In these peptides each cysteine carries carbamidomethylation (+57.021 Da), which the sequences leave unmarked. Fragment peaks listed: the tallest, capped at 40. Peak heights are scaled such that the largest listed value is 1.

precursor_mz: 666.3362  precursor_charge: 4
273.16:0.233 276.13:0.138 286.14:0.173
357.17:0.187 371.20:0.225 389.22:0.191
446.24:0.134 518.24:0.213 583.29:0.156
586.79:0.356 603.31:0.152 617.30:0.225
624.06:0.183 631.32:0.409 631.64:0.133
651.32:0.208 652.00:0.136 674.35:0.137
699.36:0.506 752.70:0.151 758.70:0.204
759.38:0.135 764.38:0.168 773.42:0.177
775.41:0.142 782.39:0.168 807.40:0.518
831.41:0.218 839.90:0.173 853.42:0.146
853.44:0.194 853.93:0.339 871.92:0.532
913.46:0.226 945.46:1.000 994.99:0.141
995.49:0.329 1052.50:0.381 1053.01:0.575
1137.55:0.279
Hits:
1. VAFAGLDVFESEPKPEMAILM[+15.9949]HSK, 98%
Modified residues: oxidation on M21 | Chemical formula: C120H188N28O36S2 | Mass error: -1.0 ppm | Backbone bonds with an ion: 14 of 23 | Measured neutral mass: 2661.316 Da | Stretches of unproven order: V1-A2, S11-E12, P13-K14, P15-I19, H22-K24
Peak identities: 371.20 y3, 518.24 y4, 631.32 y5, 586.79 y10++, 699.36 y12++, 807.40 y14++, 871.92 y15++, 945.46 y16++, 994.99 y17++, 1052.50 y18++, 1137.55 y20++, 758.70 y20+++, 782.39 y21+++, 831.41 y22+++, 389.22 b4, 446.24 b5, 674.35 b7, 773.42 b8, 913.46 y16-CH4SO++, 276.13 internal-FAG, 286.14 internal-GLD, 357.17 internal-AGLD, 583.29 internal-PKPEM, 995.49 y17++ M+1, 1053.01 y18++ M+1

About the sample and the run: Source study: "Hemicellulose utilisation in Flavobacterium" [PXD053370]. The sample was obtained from Flavobacterium sp. F52. Conditions of this sample: strain: DSM2064 (UW101); material: whole cells; medium: minimal A medium with xyloglucan. Proteins were cut into peptides with trypsin. Measured on Orbitrap Fusion.